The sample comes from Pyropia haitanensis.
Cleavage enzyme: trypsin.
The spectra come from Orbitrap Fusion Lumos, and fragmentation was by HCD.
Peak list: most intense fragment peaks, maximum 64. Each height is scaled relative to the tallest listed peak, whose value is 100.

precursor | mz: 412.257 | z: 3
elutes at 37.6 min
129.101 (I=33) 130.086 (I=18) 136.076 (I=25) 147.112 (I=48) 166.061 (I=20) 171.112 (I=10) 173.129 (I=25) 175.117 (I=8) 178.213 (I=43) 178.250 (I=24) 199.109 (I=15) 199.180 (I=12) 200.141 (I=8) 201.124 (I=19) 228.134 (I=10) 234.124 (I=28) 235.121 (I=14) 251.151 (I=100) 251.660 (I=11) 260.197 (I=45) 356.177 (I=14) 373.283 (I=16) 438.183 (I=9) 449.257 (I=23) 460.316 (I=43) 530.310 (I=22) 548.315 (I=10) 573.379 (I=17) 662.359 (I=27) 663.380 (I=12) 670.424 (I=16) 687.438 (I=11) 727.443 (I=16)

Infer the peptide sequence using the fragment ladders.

Given a precursor m/z of 412.257 and a charge of 3+, the neutral mass equals 1233.749 Da.

y ladder, read from the C-terminal end, beginning with water plus a proton (19.018):
y1 147.112: +128.094 = K
y2 260.197: +113.085 = L/I
y3 373.283: +113.086 = L/I
y4 460.316: +87.033 = S
y6 687.438: +227.122 = a gap, perhaps A + R, or L/I + N, or Q + V
Remaining mass between the last y ion and MH+: 547.32 = an open gap

Starting from a proton (1.007), the b series reads from the N-terminus:
b2 251.151: +250.144 = a gap, perhaps H + L/I
b4 449.257: +198.106 = a gap, perhaps P + T
b5 548.315: +99.058 = V
b6 662.359: +114.044 = N

b 662.359 plus y 460.316 differs from the neutral mass plus two protons by 113.09 = L/I

From these steps alone: [gap 250.144][gap 198.106]VNLSLLK. Read L as L or I.

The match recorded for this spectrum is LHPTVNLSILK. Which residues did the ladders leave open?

The gap of 250.144 is LH, calculated 250.143.
The gap of 198.106 is PT, calculated 198.100.
Its calculated mass is 1233.745 Da, and the precursor gives 1233.749.

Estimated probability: 99%
Identified fragments: 129.10: y1-H2O, 130.09: y1-NH3, 147.11: y1, 171.11: PT-CO internal, 173.13: TV-CO internal, 199.11: PT internal, 200.14: NL-CO internal, 201.12: TV internal, 228.13: NL internal, 235.12: HP internal, 251.15: b2, 260.20: y2, 373.28: y3, 449.26: b4, 460.32: y4, 530.31: b5-H2O, 548.32: b5, 662.36: b6, 670.42: y6-NH3, 687.44: y6